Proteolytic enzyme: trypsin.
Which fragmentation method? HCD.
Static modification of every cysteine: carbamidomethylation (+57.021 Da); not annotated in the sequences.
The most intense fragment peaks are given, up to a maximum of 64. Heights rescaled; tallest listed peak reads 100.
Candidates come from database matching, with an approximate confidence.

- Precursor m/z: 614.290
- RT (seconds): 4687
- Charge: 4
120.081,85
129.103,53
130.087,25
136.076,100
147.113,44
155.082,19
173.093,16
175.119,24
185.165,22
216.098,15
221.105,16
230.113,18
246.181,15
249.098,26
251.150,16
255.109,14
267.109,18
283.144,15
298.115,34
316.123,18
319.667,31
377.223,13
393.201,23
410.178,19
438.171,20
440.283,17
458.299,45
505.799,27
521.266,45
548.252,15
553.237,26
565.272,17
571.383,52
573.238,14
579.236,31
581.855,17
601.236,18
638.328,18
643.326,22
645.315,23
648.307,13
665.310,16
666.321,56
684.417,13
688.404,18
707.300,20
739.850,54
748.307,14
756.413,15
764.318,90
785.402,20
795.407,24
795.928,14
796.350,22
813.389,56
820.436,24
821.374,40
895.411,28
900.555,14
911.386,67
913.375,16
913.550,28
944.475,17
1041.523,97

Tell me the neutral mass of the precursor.
The neutral mass is 2453.131 Da, from (m/z − 1.00728) × 4.

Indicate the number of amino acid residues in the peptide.
It contains 21 residues.

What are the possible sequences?
  TQEHGLFYGDQHPGMLHEMVK, probability 99%

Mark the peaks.
147.113 (y1) | 246.181 (y2) | 377.223 (y3) | 643.326 (y5) | 756.413 (y6) | 944.475 (y8) | 1041.523 (y9) | 521.266 (y9^2) | 739.850 (y13^2) | 821.374 (y14^2) | 230.113 (b2) | 553.237 (b5) | 666.321 (b6) | 813.389 (b7) | 129.103 (y1-H2O) | 130.087 (y1-NH3) | 645.315 (y11-NH3^2) | 648.307 (b6-H2O) | 638.328 (a6) | 155.082 (internal PG) | 249.098 (internal EH-H2O) | 251.150 (internal LH) | 267.109 (internal EH) | 438.171 (internal GDQH) | 665.310 (internal PGMLHE) | 120.081 (Imm-F) | 136.076 (Imm-Y)

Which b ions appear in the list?
b2, b5, b6 and b7.

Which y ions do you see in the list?
y1, y2, y3, y5, y6, y8, y9, y13 and y14.

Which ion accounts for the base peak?
m/z 136.076 is due to Imm-Y, that is, the immonium ion of tyrosine.